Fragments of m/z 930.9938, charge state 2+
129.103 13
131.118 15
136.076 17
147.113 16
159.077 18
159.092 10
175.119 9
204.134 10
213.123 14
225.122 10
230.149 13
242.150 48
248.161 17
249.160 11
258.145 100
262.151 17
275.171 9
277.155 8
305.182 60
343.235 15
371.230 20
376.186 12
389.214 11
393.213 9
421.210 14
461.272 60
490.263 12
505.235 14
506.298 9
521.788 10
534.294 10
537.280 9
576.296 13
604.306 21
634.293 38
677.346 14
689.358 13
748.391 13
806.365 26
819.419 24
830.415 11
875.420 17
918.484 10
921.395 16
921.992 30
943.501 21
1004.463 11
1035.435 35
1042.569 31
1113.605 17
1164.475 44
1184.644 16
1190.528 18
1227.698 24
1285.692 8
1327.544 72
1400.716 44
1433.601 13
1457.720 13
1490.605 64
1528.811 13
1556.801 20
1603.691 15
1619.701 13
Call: AAGYRDPVLVAATDGVGTK
Confidence: confident
Modified residues: none; Chemical formula: C81H133N23O27; Precursor error: -0.6 ppm; Backbone bonds with an ion: 11 of 18; From protein: Phosphoribosylformylglycinamidine cyclo-ligase (purM, A1B8Z8); Location: 54-72; Precursor neutral mass: 1859.973 Da; Residues the ladder does not order: A1-D6, P7-V8, G15-V16
Ions assigned:
mz,ion
129.103,y1-H2O
136.076,imm Y
147.113,y1
230.149,y2-H2O
248.161,y2
258.145,int VGT
305.182,y3
461.272,y5
521.788,b10^2+
576.296,y6
634.293,b6
677.346,y7
819.419,y9
830.415,b8
918.484,y10
921.992,prec-H2O^2+
943.501,b9
1042.569,b10
1113.605,b11
1184.644,b12
1227.698,y13
1285.692,b13
1400.716,b14
1528.811,a16
1556.801,b16
Likely also present: LQWDQGEEGEAQTNAGK [z=2] - y2 204.134, b2 242.150, y3 275.171, y4 389.214, y5 490.263, y7 689.358, y9 875.420, y10 1004.463, y12 1190.528, y15 1619.701

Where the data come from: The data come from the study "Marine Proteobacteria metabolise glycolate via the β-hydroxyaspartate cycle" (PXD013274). Material from Paracoccus denitrificans PD1222 was analysed. Conditions of this sample: strain: PD1222; material: cells; time: mid-exponential phase; extract: SDS lysate, tryptic peptides (SP3). Protease for the digest: trypsin. Mass spectrometer: Q Exactive.